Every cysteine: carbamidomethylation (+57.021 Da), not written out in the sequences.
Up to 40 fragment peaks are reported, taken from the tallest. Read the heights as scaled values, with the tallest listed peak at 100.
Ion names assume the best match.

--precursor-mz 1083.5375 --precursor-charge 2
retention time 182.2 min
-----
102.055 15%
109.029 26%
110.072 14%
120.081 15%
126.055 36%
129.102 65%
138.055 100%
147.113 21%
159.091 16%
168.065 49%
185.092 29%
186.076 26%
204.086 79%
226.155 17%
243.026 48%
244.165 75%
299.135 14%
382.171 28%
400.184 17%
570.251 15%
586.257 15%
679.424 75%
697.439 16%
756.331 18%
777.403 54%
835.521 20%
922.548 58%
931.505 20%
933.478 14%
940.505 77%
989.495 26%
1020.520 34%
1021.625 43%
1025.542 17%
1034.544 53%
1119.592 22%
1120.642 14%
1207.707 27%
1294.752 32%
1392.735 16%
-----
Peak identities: y1 +K at 147.113 | y2 +P at 244.165 | y6 at 777.403 | y9 +SGV at 1020.520 | y10 +V at 1119.592 | y13 +SSV at 1392.735 | y19++ at 989.495 | y1-H2O at 129.102 | y2-H2O at 226.155 | y6-H3PO4 at 679.424 | y8-H3PO4 at 835.521 | y9-H3PO4 at 922.548 | y10-H3PO4 at 1021.625 | y12-H3PO4 at 1207.707 | y13-H3PO4 at 1294.752 | y19-H3PO4++ at 940.505 | b7-H2O at 570.251 | b8-H2O at 756.331 | precursor-H3PO4++ at 1034.544 | int(SP) at 185.092 | int(PSGG) at 299.135 | int(PSGGT) at 400.184 | Imm-W at 159.091
Assignment: TSPSGGTWSSVVSGVPRLS(ph)PK [0.90]
Modified residues: phosphorylation on S19
Formula: C91H149N26O33P
Calculated monoisotopic mass: 2165.0518 Da
Matched intensity: 61%
Source protein: Ataxin-2 (ATXN2, Q99700)
Neutral mass: 2165.060 Da
Order not shown by the fragments: T1-S2, P3-W8, S9-V11, S13-V15, P16-S19

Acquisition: The sample was sourced from Homo sapiens. Experimental condition: health: multiple myeloma; strain: AMO-1; extract: phosphopeptide enrichment (Fe3+-IMAC). The protease used was trypsin. Instrument and fragmentation method: Q Exactive Plus, HCD.